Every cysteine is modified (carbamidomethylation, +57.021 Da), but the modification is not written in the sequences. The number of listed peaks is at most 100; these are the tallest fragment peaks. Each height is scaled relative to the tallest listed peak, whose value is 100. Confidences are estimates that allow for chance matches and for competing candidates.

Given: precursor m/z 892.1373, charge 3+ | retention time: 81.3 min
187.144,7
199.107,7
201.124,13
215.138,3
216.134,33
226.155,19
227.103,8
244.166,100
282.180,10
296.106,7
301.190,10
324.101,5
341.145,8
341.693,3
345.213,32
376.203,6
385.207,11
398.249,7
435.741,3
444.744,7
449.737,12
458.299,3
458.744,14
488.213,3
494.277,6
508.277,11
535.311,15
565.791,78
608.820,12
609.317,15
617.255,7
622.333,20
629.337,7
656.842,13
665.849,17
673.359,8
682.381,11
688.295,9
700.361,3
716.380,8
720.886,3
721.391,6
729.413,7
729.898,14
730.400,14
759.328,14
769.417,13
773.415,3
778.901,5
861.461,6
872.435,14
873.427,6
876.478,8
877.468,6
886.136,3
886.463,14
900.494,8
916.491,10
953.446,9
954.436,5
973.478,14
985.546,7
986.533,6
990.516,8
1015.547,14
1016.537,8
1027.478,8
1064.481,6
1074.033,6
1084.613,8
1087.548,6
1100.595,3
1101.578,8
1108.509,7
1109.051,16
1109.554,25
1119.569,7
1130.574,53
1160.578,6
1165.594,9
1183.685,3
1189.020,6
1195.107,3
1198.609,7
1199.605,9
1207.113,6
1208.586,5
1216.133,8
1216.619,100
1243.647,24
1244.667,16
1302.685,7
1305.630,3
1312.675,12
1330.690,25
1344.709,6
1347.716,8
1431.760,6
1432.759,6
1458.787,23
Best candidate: RAGLHFSFVDLSKPENFEAAITPK (99%)
Monoisotopic mass: 2673.3915 Da
Taxon: Myxococcus xanthus
Order not fixed by the main ion series: R1-L4, E18-A20, P23-K24
What each peak is:
y11: 1216.619
y2: 244.166
b10^2+: 565.791
b10: 1130.574
internal SK: 216.134
y3: 345.213
b12: 1330.690
b20^2+ isotope: 1109.554
b11: 1243.647
b13: 1458.787
b11^2+: 622.333
y2-H2O: 226.155
b12^2+: 665.849
b20^2+: 1109.051
b5: 535.311
y11^2+ isotope: 609.317
b9: 1015.547
b8^2+: 458.744
b13^2+ isotope: 730.400
b13^2+: 729.898
precursor-NH3^3+: 886.463
internal LS: 201.124
b12-H2O^2+: 656.842
b7: 769.417
b12-H2O: 1312.675
y11^2+: 608.820
b8-H2O^2+: 449.737
b6: 682.381
b9^2+: 508.277
b7^2+: 385.207
b8: 916.491
b21^2+: 1165.594
y11-NH3: 1199.605
internal PENFEA: 688.295
y13^2+: 716.380
internal PE: 227.103
y9: 990.516
b22^2+: 1216.133
internal PEN: 341.145
y8: 876.478
internal PENFE: 617.255
internal TP: 199.107
y7: 729.413
b4: 398.249
y10: 1119.569
y11-H2O: 1198.609
internal IT-CO: 187.144
y13 isotope: 1432.759
b7-H2O^2+: 376.203
b22-H2O^2+: 1207.113
y12: 1344.709
y13: 1431.760
b13-NH3^2+: 721.391
b6^2+: 341.693
internal PENF: 488.213
b13-H2O^2+: 720.886
precursor-H2O^3+: 886.136
internal IT: 215.138
y4: 458.299

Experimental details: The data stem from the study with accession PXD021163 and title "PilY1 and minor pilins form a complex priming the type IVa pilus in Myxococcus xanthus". The sample comes from Myxococcus xanthus DK 1622. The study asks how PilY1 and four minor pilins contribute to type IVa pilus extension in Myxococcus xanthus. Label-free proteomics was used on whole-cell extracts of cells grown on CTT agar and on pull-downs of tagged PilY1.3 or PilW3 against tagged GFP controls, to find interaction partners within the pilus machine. Sample conditions: strain: DK1622 derivative. Proteolysis: trypsin. The mass spectrometer was Q Exactive.